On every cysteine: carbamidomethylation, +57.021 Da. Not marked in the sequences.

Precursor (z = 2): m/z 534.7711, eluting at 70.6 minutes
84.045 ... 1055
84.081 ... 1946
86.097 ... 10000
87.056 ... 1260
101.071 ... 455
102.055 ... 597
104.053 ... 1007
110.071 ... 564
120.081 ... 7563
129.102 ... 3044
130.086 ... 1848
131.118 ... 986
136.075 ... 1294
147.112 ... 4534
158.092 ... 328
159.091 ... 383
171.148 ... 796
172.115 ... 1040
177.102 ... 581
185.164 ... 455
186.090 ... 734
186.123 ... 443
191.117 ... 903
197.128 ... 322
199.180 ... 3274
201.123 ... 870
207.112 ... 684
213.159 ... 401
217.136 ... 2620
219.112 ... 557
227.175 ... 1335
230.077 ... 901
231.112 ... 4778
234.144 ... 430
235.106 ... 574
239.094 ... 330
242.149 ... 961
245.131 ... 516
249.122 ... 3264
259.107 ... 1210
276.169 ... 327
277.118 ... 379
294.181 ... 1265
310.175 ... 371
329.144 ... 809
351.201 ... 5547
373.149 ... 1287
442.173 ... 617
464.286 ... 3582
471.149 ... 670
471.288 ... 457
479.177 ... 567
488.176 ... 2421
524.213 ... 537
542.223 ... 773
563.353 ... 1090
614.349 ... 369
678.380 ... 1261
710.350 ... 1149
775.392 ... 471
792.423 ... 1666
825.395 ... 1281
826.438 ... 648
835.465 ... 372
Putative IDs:
- EFNDVIGFK - 99%
PTMs: none; Explained intensity: 63%; Bond coverage: 7 of 8; Organism: Saccharomyces cerevisiae; Order not fixed by the main ion series: E1-F2
Explained peaks:
| m/z | ion |
|---|---|
| 84.045 | imm(E-H2O) |
| 84.081 | imm(K-NH3) |
| 86.097 | imm(L/I) |
| 87.056 | imm(N) |
| 102.055 | a1 |
| 120.081 | imm(F) |
| 129.102 | y1-H2O |
| 130.086 | y1-NH3 |
| 147.112 | y1 |
| 185.164 | internal VI-CO |
| 213.159 | internal VI |
| 230.077 | internal ND |
| 249.122 | a2 |
| 259.107 | b2-H2O |
| 276.169 | y2-H2O |
| 277.118 | b2 |
| 294.181 | y2 |
| 329.144 | internal NDV |
| 351.201 | y3 |
| 373.149 | b3-H2O |
| 464.286 | y4 |
| 488.176 | b4-H2O |
| 563.353 | y5 |
| 678.380 | y6 |
| 775.392 | y7-NH3 |
| 792.423 | y7 |

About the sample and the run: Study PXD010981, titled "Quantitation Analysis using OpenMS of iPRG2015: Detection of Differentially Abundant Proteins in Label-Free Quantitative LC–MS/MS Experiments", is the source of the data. Material from Saccharomyces cerevisiae was analysed. Benchmark study testing how statistical analysis affects the detection of differentially abundant proteins in label-free LC-MS/MS. Four samples with a constant yeast tryptic digest background were spiked with six proteins at different known amounts, and each sample was analysed in three acquisitions. This project holds the OpenMS analysis exported to mzTab. Experimental condition: strain: S288c (ATCC 204508); material: tryptic digest of whole cells with spiked-in protein digests; spike-in mixture: sample 1. Digestion protease: trypsin. Instrument: Q Exactive, HCD.